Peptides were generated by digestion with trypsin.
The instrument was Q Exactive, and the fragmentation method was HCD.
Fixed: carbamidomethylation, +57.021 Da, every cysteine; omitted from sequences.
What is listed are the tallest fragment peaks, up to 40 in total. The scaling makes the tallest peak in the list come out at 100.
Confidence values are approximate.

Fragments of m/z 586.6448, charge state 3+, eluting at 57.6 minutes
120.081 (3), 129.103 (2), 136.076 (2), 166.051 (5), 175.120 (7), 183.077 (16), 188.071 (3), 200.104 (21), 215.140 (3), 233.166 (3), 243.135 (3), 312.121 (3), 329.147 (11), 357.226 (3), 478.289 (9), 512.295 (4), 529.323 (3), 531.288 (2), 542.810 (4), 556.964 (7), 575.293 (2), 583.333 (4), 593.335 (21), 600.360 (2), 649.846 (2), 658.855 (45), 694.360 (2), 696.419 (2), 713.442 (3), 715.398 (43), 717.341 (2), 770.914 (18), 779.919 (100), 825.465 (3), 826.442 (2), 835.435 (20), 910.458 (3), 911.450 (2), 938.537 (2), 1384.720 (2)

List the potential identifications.
- AQEIMTELEIAPTRR | secure, 99%

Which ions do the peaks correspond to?
y13²⁺ (779.919), y11²⁺ (658.855), y12²⁺ (715.398), b2 (200.104), y10²⁺ (593.335), y14-NH3²⁺ (835.435), y13-H2O²⁺ (770.914), b2-NH3 (183.077), b3 (329.147), y8²⁺ (478.289), y1 (175.120), y4-NH3 (512.295), y9²⁺ (542.810), y5-NH3 (583.333), y6 (713.442), int EI-CO (215.140), b3-NH3 (312.121), y4 (529.323), y6²⁺ (357.226), int EI (243.135), y7-NH3 (825.465), y8-NH3 (938.537), y6-NH3 (696.419), y5 (600.360), y11-H2O²⁺ (649.846)